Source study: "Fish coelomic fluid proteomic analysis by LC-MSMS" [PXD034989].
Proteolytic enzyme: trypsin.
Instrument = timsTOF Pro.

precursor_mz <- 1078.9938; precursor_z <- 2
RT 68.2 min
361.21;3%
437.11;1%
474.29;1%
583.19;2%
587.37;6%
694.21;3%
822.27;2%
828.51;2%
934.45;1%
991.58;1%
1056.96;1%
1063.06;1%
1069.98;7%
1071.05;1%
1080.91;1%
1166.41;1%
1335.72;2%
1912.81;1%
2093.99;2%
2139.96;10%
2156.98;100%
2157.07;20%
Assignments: 361.21 (y3 +DVK); 474.29 (y4 +L); 587.37 (y5 +L); 828.51 (y7 +QI); 991.58 (y8 +Y); 1335.72 (y11 +SQE); 934.45 (y15++); 437.11 (b3 +C(cam)EM(ox)); 694.21 (b5 +EQ); 822.27 (b6 +Q); 1166.41 (b9 +SQE); 1069.98 (precursor-H2O++); 2156.98 (precursor)
Rank 1: C(cam)EM(ox)EQQSQEYQILLDVK (99%)
Modified residues: carbamidomethylation on C1 and oxidation on M3
Molecular formula: C90H145N23O34S2
Precursor error: -1.6 ppm
Intensity explained: 77%
Backbone bonds with an ion: 9 of 16
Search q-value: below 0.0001
From protein: Keratin, type I cytoskeletal 16 (KRT16, P08779)
Location: 391-407
Residues whose order the peaks leave open: C1-E2, E4-Q5, S7-E9, Q11-I12, D15-K17